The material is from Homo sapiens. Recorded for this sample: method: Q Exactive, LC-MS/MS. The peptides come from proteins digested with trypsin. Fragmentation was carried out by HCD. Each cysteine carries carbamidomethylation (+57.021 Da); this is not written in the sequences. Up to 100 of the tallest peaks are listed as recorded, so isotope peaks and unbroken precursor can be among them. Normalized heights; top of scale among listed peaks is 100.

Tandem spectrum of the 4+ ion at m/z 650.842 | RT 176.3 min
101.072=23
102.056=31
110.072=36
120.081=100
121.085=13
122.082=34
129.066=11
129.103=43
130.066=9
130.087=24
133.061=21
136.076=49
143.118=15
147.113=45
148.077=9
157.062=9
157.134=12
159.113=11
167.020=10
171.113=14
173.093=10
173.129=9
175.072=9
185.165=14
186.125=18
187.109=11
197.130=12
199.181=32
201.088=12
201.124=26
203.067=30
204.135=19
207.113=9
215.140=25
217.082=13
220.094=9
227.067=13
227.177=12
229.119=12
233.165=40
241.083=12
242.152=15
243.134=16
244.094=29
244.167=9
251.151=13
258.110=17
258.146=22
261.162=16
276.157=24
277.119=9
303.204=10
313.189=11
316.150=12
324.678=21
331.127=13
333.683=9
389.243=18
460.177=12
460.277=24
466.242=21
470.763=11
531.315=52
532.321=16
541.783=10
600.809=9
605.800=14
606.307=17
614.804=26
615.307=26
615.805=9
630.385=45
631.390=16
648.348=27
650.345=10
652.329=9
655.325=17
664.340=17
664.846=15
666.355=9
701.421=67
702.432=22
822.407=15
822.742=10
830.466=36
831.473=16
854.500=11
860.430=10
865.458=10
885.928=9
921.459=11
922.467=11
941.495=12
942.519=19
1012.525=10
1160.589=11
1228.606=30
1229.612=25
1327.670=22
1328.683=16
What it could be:
#1 LFQEHPIFSEVISDQEAVAAIEK, 99%
Elemental formula: C118H182N28O38; Theoretical neutral mass: 2599.3170 Da; Backbone bonds with an ion: 15 of 22; Source protein: L-serine dehydratase/L-threonine deaminase (SDS, P20132); Measured neutral mass: 2599.339 Da
Peak annotations:
| m/z | ion |
|---|---|
| 101.07 | Imm-Q |
| 102.06 | Imm-E |
| 110.07 | Imm-H |
| 120.08 | Imm-F |
| 121.09 | Imm-F iso1 |
| 129.10 | y(1)-H2O |
| 130.07 | y(2)-NH3++ |
| 130.09 | y(1)-NH3 |
| 143.12 | int. AV-CO |
| 147.11 | y(1) |
| 171.11 | int. AV |
| 173.09 | int. EA-CO |
| 173.13 | int. IS-CO |
| 175.07 | int. SD-CO |
| 201.09 | int. EA |
| 201.12 | int. IS |
| 203.07 | int. SD |
| 215.14 | int. IE-CO |
| 217.08 | int. SE |
| 229.12 | int. EV |
| 233.17 | a(2) |
| 242.15 | int. AVA |
| 243.13 | int. IE |
| 244.09 | int. DQ |
| 258.11 | int. QE |
| 258.15 | y(2)-H2O |
| 261.16 | b(2) |
| 276.16 | y(2) |
| 313.19 | int. AVAA |
| 316.15 | int. SEV |
| 331.13 | int. SDQ |
| 389.24 | y(3) |
| 460.28 | y(4) |
| 470.76 | y(9)-H2O++ |
| 531.32 | y(5) |
| 532.32 | y(5) iso1 |
| 605.80 | b(10)-H2O++ |
| 606.31 | b(10)-H2O++ iso1 |
| 614.80 | b(10)++ |
| 615.31 | b(10)++ iso1 |
| 615.81 | b(10)++ iso2 |
| 630.39 | y(6) |
| 631.39 | y(6) iso1 |
| 655.33 | b(5) |
| 664.34 | b(11)++ |
| 664.85 | b(11)++ iso1 |
| 701.42 | y(7) |
| 830.47 | y(8) |
| 831.47 | y(8) iso1 |
| 865.46 | b(7) |
| 941.50 | y(9)-NH3 |
| 1012.53 | b(8) |
| 1160.59 | y(11) |
| 1228.61 | b(10) |
| 1229.61 | b(10) iso1 |
| 1327.67 | b(11) |
| 1328.68 | b(11) iso1 |